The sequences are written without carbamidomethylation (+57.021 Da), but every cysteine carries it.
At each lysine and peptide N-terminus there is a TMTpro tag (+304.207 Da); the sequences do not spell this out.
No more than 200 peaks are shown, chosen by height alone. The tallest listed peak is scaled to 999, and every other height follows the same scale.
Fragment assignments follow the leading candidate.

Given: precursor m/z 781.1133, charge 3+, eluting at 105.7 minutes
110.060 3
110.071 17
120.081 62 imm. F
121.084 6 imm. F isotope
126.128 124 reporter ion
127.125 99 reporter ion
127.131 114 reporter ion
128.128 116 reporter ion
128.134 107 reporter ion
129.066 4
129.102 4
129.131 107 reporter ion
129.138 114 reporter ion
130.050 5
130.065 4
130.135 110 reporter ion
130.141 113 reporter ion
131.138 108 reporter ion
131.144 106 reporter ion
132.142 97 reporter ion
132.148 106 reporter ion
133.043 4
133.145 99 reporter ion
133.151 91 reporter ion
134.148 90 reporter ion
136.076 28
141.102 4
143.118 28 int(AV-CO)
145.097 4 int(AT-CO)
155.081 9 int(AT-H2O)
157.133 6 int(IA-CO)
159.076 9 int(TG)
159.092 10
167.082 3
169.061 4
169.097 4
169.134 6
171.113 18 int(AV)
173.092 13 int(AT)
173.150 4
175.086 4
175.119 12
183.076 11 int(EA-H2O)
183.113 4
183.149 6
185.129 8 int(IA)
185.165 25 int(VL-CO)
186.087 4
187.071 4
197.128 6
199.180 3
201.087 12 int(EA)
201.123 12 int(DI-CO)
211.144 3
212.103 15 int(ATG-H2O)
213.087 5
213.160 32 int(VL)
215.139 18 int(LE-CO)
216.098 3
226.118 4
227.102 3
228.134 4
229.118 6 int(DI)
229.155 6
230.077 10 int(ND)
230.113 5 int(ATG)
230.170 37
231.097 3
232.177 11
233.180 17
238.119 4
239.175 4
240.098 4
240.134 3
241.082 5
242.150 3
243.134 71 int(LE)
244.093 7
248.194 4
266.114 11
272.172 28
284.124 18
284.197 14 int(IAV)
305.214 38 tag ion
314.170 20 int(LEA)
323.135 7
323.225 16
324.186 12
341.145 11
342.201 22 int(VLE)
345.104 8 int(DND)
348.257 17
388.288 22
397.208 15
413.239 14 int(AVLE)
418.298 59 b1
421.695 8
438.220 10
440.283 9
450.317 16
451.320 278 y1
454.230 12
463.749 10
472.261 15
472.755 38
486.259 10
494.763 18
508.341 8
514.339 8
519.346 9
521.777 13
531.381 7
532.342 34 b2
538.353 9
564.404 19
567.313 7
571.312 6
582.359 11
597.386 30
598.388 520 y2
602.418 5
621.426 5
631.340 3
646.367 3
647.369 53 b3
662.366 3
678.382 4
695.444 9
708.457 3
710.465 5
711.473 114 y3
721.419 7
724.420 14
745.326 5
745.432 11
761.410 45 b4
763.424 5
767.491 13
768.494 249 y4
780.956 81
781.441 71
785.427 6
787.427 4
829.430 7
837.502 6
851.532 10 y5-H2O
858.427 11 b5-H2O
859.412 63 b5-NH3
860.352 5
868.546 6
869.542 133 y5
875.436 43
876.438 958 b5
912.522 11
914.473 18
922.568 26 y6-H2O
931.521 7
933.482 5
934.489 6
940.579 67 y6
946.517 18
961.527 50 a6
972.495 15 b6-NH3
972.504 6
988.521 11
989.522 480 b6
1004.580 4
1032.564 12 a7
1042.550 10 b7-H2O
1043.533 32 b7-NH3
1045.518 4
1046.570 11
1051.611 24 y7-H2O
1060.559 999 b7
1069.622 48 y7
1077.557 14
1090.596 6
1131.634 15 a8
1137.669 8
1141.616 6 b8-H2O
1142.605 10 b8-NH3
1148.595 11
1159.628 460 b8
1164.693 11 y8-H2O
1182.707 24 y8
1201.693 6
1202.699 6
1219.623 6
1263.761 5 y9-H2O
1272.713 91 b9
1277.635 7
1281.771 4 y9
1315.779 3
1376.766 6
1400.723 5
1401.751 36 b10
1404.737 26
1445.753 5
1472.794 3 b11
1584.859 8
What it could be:
- LNDNDIAVLEATGIFK	confident, 99%
Modifications: only the fixed ones
Elemental formula: C93[13C]14H175N21[15N]4O32
Calculated mass: 2340.3186 Da
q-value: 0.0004
Protein's organism: Rattus norvegicus
Stretches of unproven order: none

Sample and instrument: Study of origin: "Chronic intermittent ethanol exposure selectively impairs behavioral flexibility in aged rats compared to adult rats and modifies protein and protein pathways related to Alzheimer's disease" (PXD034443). The sample was prepared from Rattus norvegicus. Experimental condition: material: hippocampus; time: young adult (8 weeks old at start); tmt mix: ethanol gavage and water gavage rats; fraction: 4. Proteolytic enzyme: trypsin. Which instrument? Q Exactive HF.